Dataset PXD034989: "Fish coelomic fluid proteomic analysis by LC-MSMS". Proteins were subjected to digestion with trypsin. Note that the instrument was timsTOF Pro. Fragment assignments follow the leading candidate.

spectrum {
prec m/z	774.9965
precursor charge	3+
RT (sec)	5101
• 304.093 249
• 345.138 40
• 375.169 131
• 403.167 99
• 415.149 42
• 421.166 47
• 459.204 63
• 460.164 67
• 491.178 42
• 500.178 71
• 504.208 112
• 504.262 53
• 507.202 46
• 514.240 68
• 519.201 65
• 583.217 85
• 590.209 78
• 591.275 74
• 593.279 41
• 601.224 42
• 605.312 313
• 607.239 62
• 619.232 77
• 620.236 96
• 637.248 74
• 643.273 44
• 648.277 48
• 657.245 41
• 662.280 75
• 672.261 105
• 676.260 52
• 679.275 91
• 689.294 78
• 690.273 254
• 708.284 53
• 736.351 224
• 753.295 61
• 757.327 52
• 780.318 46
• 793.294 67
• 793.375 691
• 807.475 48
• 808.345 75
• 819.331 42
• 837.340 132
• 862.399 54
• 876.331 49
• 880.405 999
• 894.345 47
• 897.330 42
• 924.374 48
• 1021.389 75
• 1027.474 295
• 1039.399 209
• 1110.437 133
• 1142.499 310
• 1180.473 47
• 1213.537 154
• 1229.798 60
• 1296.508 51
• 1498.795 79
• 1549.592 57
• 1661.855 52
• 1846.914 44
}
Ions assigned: [(504.262, "y4"), (605.312, "y5"), (736.351, "y6"), (793.375, "y7"), (880.405, "y8"), (1027.474, "y9"), (514.240, "y9++"), (1142.499, "y10"), (1213.537, "y11"), (304.093, "b3"), (403.167, "b4"), (504.208, "b5"), (619.232, "b6"), (690.273, "b7"), (837.340, "b8"), (924.374, "b9"), (1039.399, "b10"), (1110.437, "b11"), (1296.508, "b13"), (862.399, "y8-H2O"), (808.345, "y15-H2O++"), (601.224, "b6-H2O"), (672.261, "b7-H2O"), (819.331, "b8-H2O"), (1021.389, "b10-H2O"), (375.169, "a4"), (662.280, "a7"), (345.138, "int. SDAA"), (459.204, "int. TEEV"), (491.178, "int. MTEE")]
Best hit: DMGVTDAFSDAADFSGMTEEVK (prob. 99%)
Modified residues: none; Molecular formula: C97H147N23O39S2; Monoisotopic mass: 2321.9668 Da; Matched intensity: 72%; Bond coverage: 16 of 21; Order not fixed by the main ion series: D1-G3, E19-K22